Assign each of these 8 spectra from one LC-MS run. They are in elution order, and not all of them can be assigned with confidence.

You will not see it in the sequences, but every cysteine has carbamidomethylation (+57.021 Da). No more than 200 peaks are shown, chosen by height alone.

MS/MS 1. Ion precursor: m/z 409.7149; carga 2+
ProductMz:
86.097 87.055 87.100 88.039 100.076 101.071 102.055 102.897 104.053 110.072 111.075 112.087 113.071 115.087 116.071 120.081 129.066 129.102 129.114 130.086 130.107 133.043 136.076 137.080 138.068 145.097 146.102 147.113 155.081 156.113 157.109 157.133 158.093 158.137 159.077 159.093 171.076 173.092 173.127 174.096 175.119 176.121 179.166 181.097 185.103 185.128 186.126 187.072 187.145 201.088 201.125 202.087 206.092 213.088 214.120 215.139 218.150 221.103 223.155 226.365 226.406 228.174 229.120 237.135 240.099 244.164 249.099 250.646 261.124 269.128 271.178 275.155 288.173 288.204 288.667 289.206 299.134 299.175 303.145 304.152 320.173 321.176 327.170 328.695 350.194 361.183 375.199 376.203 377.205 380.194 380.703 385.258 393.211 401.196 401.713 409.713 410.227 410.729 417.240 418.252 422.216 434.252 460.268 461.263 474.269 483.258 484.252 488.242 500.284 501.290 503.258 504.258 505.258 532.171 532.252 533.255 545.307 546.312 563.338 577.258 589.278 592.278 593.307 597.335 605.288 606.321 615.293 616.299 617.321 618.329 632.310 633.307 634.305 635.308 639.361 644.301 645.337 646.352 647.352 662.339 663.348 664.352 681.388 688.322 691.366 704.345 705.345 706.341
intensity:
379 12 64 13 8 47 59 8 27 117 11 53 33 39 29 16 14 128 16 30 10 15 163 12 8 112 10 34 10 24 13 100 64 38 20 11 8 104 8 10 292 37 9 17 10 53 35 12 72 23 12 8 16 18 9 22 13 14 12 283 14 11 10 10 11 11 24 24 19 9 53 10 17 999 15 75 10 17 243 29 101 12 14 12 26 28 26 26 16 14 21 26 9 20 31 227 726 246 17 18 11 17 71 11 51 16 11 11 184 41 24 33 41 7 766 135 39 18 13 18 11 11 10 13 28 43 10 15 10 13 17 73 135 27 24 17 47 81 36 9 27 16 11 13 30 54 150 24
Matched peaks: 175.119 is y1 +R; 288.204 is y2 +I; 474.269 is y4 +AD; 634.305 is y5 +C; 705.345 is y6 +A; 185.128 is b2 +LA; 644.301 is b6; 157.109 is y1-H2O; 158.093 is y1-NH3; 271.178 is y2-NH3; 229.120 is y4-NH3 2+; 616.299 is y5-H2O; 688.322 is y6-NH3; 157.133 is a2; 401.196 is p-NH3 2+; 409.713 is p 2+; 86.097 is imm. L/I; 88.039 is imm. D; 112.087 is imm. R-NH3; 129.114 is imm. R; 133.043 is imm. C(cam); 87.100 is imm. L/I M+1; 176.121 is y1 M+1; 289.206 is y2 M+1; 635.308 is y5 M+1
Interpretation: LACADIR, probability 0.70

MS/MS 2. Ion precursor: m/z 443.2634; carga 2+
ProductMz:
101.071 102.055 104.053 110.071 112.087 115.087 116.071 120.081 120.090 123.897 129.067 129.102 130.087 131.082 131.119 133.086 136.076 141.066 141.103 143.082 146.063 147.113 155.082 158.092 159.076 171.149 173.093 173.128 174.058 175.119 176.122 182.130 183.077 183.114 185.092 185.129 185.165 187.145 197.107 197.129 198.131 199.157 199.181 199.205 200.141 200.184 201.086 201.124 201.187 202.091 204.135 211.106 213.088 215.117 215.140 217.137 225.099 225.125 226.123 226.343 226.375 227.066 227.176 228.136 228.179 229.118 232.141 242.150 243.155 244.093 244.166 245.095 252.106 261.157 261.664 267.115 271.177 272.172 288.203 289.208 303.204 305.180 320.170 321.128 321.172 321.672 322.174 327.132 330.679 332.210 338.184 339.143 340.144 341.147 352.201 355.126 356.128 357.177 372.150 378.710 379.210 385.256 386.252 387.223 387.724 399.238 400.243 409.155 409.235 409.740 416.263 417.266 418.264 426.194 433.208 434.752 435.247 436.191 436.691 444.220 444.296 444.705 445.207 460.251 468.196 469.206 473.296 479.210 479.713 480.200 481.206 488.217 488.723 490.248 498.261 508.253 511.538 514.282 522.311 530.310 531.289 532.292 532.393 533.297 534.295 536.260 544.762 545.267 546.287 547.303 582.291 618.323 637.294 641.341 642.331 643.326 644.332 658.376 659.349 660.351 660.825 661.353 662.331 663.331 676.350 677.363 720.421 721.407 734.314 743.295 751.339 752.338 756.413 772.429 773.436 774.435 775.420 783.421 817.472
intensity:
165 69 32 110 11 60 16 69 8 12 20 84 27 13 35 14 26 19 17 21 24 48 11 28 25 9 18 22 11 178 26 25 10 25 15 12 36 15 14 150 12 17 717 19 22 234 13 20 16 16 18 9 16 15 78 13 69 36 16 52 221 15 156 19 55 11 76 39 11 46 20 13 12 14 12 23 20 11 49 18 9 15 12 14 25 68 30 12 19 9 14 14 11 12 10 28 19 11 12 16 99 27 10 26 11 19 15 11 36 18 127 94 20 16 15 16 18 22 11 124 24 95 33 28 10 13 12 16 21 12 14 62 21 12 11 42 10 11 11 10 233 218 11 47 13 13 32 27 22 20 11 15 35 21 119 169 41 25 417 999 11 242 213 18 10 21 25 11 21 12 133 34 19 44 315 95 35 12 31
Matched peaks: 175.119 is y1 +R; 288.203 is y2 +L; 416.263 is y3 +Q; 531.289 is y4 +D; 659.349 is y5 +Q; 772.429 is y6 +L; 227.176 is b2 +LL; 158.092 is y1-NH3; 271.177 is y2-NH3; 399.238 is y3-NH3; 641.341 is y5-H2O; 321.172 is y5-H2O 2+; 199.181 is a2; 434.752 is p-NH3 2+; 357.177 is internal-LQD; 372.150 is internal-QDQ; 101.071 is imm. Q; 112.087 is imm. R-NH3; 176.122 is y1 M+1; 200.184 is a2 M+1; 201.187 is a2 M+2; 228.179 is b2 M+1; 289.208 is y2 M+1
Interpretation: LLQDQLR, probability 0.98
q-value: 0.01
Source protein: Myosin phosphatase Rho-interacting protein (MPRIP, Q6WCQ1)

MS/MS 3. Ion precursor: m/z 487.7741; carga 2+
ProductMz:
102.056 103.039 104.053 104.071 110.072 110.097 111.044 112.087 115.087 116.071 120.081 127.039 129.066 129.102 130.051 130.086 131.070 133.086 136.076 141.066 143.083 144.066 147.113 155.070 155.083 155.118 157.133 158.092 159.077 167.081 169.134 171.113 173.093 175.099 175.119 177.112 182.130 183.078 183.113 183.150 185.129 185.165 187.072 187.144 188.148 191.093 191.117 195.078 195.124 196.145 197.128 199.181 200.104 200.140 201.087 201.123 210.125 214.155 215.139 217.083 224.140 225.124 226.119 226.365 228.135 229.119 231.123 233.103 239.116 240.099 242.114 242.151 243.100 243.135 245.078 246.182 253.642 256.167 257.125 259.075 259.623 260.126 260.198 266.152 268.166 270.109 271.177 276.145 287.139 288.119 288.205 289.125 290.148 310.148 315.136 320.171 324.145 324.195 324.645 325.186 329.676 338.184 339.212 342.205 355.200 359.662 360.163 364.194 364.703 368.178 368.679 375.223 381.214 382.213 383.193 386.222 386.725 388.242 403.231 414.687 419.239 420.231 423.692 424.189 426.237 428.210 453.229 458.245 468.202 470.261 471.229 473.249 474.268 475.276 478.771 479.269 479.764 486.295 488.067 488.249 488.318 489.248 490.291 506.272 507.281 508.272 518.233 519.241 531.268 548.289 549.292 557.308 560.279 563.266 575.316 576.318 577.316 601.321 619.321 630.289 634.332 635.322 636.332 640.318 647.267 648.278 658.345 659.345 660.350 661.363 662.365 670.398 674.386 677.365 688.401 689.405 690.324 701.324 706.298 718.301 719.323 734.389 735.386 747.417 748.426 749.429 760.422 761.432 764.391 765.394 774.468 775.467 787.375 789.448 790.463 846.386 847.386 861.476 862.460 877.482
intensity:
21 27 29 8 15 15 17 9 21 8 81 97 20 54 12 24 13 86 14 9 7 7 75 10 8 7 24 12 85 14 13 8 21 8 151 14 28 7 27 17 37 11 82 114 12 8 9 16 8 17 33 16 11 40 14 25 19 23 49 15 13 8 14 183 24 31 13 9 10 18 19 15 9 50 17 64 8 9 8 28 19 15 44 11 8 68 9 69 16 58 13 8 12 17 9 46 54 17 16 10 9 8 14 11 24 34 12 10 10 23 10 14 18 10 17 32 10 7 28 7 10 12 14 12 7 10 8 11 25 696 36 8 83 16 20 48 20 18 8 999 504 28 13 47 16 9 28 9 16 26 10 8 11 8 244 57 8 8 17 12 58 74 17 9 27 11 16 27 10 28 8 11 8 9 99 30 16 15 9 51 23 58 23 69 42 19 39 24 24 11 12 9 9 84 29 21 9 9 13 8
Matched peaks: 147.113 is y1 +K; 260.198 is y2 +L; 420.231 is y3 +C; 548.289 is y4 +Q; 661.363 is y5 +I; 774.468 is y6 +L; 201.087 is b2 +EA; 129.102 is y1-H2O; 130.086 is y1-NH3; 531.268 is y4-NH3; 183.078 is b2-H2O; 102.056 is a1; 173.093 is a2; 478.771 is p-H2O 2+; 549.292 is y4 M+1; 662.365 is y5 M+1; 775.467 is y6 M+1
Interpretation: EALIQCLK, probability 0.55; or QVLGAPSFR, probability 0.10
Apparently also in the isolation window: DATLTALDR (2+), giving 175.119 is y1; 187.072 is b2; 288.119 is b3; 290.148 is y2; 403.231 is y3; 474.268 is y4; 575.316 is y5; 688.401 is y6; 789.448 is y7

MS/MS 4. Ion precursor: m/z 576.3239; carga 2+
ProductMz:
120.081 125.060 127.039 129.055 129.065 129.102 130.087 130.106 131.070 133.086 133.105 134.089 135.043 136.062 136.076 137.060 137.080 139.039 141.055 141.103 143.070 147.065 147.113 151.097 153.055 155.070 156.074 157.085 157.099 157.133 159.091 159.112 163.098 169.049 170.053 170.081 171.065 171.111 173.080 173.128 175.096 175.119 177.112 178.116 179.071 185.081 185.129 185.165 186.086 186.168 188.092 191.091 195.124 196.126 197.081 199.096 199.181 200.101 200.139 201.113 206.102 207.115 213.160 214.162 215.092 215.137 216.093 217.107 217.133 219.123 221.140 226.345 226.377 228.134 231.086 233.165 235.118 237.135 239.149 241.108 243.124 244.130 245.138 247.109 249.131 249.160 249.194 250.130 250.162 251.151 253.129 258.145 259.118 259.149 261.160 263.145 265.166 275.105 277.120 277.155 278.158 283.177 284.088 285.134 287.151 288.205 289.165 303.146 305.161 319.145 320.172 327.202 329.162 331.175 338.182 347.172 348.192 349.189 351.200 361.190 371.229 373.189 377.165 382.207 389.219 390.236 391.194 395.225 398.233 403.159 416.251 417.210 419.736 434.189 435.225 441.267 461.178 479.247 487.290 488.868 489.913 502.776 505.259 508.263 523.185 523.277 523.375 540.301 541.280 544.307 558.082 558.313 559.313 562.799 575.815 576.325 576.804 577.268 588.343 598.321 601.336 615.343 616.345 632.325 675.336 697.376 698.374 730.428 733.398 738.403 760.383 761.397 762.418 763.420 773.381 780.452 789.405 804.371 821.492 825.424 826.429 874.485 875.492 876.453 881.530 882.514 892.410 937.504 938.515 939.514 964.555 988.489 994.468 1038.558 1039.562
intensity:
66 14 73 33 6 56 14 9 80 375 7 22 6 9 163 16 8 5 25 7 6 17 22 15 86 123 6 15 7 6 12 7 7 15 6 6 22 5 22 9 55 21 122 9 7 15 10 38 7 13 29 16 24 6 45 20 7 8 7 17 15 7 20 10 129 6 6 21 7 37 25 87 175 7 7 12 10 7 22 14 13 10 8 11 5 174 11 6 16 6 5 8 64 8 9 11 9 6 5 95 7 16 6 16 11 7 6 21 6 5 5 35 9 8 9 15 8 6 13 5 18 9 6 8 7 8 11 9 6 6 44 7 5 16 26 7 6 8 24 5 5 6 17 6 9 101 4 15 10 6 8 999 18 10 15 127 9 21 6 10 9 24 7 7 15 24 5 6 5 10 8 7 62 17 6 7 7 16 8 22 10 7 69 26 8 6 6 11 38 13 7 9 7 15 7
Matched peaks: 147.113 is y1 +K; 416.251 is y4 +PTA; 487.290 is y5 +A; 615.343 is y6 +Q; 762.418 is y7 +F; 875.492 is y8 +L; 1038.558 is y9 +Y; 277.155 is b2 +LY; 390.236 is b3 +L; 129.102 is y1-H2O; 130.087 is y1-NH3; 200.139 is y2-H2O; 398.233 is y4-H2O; 598.321 is y6-NH3; 249.160 is a2; 576.325 is p 2+; 120.081 is imm. F; 136.076 is imm. Y; 130.106 is y1-H2O M+1; 137.080 is imm. Y M+1; 250.162 is a2 M+1; 278.158 is b2 M+1; 616.345 is y6 M+1; 763.420 is y7 M+1; 1039.562 is y9 M+1
Interpretation: LYLFQAPTAK, probability 0.90
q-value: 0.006
Source protein: PH and SEC7 domain-containing protein 4 (PSD4, Q8NDX1)

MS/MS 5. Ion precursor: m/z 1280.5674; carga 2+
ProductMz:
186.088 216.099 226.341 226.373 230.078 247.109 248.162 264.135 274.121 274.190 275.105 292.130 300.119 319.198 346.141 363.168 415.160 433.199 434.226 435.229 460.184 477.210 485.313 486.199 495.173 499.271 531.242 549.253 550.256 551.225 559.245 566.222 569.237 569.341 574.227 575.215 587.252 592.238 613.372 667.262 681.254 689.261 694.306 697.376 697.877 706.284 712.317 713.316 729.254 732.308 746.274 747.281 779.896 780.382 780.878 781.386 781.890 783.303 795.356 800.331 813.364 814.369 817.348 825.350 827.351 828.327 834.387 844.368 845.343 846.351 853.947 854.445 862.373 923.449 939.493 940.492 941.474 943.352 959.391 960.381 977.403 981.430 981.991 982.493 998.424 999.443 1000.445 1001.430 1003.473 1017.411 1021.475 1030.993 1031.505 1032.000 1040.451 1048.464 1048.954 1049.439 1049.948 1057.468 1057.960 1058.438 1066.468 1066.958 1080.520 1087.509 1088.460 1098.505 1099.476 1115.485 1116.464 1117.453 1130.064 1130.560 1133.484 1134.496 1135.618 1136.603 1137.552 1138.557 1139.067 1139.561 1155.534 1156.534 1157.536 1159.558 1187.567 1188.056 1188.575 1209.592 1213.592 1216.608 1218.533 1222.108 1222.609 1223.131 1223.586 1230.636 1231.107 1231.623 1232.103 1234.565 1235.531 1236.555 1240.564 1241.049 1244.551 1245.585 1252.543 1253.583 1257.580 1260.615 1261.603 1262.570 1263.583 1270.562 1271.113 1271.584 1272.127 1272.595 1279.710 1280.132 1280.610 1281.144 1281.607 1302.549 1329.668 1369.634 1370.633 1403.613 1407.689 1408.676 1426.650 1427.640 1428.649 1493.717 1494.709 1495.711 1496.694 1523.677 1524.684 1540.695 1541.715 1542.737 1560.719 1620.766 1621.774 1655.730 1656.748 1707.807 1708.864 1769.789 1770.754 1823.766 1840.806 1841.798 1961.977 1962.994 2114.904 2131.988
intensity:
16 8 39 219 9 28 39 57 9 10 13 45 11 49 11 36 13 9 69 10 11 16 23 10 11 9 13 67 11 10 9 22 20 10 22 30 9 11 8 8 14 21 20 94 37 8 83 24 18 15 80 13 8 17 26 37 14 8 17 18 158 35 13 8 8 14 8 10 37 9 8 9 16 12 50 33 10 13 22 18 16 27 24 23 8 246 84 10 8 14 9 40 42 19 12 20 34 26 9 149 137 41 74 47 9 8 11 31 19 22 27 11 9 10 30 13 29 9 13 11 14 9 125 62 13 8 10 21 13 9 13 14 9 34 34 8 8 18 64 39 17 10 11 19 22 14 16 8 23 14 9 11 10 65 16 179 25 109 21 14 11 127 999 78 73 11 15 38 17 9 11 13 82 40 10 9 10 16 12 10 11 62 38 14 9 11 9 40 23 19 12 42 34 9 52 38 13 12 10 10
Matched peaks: no ion series assigned
Interpretation: not identified

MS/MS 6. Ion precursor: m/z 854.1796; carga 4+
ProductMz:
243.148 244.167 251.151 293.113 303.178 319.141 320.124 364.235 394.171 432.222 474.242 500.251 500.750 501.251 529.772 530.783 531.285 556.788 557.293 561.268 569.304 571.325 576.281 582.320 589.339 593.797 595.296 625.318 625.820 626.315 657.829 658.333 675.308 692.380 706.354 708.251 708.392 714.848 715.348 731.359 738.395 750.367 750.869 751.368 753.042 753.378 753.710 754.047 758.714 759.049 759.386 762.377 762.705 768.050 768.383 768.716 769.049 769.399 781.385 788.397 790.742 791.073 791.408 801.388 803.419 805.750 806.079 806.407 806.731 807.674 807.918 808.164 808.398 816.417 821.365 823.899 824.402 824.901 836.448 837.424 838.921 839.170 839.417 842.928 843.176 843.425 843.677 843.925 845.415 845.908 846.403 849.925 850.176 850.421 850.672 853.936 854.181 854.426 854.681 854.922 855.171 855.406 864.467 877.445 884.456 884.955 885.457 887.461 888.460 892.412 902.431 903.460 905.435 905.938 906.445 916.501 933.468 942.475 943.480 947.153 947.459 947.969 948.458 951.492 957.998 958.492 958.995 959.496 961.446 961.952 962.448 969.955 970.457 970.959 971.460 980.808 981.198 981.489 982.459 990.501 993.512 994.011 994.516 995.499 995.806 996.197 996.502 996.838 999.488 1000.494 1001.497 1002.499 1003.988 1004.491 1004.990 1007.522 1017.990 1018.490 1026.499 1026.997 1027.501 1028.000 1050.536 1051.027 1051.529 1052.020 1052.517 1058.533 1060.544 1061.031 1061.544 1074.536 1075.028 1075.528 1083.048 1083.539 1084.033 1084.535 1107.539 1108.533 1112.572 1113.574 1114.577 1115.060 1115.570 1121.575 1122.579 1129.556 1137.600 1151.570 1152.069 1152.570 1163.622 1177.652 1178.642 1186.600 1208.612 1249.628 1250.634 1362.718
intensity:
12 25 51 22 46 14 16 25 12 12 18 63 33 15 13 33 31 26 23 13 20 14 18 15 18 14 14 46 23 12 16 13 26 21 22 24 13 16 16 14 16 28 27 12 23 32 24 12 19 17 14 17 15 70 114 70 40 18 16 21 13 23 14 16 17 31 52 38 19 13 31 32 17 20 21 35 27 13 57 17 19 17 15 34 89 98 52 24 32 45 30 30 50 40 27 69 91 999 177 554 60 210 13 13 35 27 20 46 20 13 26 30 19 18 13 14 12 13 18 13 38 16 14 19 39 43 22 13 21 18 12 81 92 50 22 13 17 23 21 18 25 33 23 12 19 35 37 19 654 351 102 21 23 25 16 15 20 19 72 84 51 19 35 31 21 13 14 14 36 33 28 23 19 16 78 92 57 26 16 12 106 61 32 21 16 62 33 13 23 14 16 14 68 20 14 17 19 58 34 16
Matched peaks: no ion series assigned
Interpretation: unidentified

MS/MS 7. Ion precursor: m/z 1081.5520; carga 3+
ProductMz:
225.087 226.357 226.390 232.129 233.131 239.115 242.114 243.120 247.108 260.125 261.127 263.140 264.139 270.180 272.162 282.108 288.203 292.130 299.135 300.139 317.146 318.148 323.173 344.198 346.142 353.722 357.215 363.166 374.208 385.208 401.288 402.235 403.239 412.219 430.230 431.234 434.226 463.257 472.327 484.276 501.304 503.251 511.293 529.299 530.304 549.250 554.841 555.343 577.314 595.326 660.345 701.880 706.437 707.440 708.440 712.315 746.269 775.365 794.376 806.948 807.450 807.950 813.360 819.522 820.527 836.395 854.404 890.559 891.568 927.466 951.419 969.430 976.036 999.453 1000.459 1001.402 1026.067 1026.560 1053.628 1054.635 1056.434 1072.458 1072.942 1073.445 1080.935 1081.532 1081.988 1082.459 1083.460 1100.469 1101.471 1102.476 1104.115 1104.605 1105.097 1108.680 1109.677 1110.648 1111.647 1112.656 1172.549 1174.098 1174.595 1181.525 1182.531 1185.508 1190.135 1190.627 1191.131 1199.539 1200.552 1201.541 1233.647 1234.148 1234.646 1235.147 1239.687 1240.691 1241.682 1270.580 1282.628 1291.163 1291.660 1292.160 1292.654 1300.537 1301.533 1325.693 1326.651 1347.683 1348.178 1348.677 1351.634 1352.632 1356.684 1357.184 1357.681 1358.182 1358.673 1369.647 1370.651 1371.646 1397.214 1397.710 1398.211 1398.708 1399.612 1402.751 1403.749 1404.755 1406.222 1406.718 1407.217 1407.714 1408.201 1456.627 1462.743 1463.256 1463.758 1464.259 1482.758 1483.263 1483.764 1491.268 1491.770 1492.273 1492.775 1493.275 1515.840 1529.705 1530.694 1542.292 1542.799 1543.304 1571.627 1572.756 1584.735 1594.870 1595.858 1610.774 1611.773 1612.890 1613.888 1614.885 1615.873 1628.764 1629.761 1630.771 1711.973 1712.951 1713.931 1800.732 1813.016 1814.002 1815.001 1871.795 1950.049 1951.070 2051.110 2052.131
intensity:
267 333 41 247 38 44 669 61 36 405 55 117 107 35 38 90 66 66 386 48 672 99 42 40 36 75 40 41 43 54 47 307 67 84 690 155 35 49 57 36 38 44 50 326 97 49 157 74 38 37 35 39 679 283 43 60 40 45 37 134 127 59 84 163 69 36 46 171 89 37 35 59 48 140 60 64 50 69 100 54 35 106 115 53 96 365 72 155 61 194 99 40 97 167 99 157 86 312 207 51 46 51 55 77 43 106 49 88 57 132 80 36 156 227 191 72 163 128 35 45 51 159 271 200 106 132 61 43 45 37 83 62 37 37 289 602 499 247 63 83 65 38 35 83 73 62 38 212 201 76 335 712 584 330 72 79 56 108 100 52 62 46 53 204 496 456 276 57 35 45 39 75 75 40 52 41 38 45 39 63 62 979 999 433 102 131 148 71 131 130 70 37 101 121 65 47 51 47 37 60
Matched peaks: no ion series assigned
Interpretation: not identified
Seems to contain ions of: QYANDNGVDGEWTYDDATK (2+), giving 292.130 is b2; 363.166 is b3; 434.226 is y4; 549.250 is y5; 712.315 is y6; 813.360 is y7; 1185.508 is y10; 1300.537 is y11; 1456.627 is y13

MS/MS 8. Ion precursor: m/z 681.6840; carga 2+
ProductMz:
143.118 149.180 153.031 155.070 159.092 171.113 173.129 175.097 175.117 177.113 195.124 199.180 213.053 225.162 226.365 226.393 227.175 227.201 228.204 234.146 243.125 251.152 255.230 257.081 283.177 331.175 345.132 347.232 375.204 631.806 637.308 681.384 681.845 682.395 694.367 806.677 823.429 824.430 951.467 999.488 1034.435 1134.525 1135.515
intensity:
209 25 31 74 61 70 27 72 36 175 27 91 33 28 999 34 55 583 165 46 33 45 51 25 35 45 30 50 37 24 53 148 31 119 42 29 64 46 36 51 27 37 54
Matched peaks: no ion series assigned
Interpretation: none found

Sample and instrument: Taxon: Homo sapiens. Conditions of this sample: strain: MCF7; material: cells; extract: pan-14-3-3 immunoprecipitation. Protein digestion was performed with trypsin. MS instrument: Orbitrap Exploris 480 | fragmentation: HCD.